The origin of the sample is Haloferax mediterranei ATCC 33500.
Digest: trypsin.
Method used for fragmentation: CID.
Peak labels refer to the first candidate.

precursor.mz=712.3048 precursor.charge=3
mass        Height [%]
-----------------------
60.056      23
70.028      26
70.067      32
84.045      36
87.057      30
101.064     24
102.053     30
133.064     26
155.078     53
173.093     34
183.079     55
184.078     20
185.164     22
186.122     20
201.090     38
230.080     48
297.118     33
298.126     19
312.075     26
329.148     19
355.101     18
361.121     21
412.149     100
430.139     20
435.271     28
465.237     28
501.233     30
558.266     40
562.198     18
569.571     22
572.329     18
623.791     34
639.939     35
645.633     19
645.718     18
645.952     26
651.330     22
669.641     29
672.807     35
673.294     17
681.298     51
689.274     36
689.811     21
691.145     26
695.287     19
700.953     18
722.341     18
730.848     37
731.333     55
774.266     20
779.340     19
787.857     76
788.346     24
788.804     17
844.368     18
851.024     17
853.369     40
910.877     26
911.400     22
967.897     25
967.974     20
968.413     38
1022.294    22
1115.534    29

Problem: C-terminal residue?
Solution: Arginine, R.

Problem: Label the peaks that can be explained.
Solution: 435.271 y(3) | 572.329 y(4) | 465.237 y(7)++ | 1115.534 y(9) | 558.266 y(9)++ | 623.791 y(10)++ | 681.298 y(11)++ | 730.848 y(12)++ | 787.857 y(13)++ | 853.369 y(14)++ | 201.090 b(2) | 722.341 y(12)-NH3++ | 779.340 y(13)-NH3++ | 844.368 y(14)-H2O++ | 183.079 b(2)-H2O | 297.118 b(3)-H2O | 412.149 b(4)-H2O | 102.053 a(1) | 173.093 a(2) | 84.045 imm. E-H2O

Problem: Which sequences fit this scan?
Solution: EANDMNVDMDAGNWHFLR (99%)